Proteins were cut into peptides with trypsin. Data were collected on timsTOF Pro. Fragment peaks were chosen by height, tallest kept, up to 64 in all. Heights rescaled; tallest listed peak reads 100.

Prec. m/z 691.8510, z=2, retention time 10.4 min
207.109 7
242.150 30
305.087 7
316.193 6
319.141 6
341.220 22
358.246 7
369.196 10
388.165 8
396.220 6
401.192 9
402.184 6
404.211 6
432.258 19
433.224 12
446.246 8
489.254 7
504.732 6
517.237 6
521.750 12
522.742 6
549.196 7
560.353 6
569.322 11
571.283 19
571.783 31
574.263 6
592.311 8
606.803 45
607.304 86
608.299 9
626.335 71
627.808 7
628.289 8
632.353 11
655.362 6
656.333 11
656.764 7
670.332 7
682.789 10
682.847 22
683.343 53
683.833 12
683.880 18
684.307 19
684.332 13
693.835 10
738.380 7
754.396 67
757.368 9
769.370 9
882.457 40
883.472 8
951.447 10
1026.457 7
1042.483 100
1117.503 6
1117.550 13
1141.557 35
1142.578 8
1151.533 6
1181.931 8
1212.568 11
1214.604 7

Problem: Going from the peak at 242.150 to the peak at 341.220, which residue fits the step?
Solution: The interval measures 99.070 and matches valine (V), residue mass 99.068.

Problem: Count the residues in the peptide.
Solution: The peptide is 13 residues long.

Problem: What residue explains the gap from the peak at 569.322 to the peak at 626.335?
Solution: With a residue mass of 57.021, glycine (G) matches the gap of 57.013.

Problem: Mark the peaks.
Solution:
b3	242.150
b4	341.220
internal VC[Carbamidomethyl]Q	388.165
y4	432.258
y8-NH3^2	433.224
b10^2	504.732
y9^2	521.750
y5	569.322
y10^2	571.283
y11^2	606.803
y6	626.335
y12^2	656.333
precursor-H2O^2	682.847
precursor-NH3^2	683.343
y7	754.396
b7	757.368
y8	882.457
b9	951.447
y9	1042.483
y10	1141.557

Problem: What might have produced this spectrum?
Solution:
#1 AVAVC[Carbamidomethyl]QQGHGSIR, probability 99%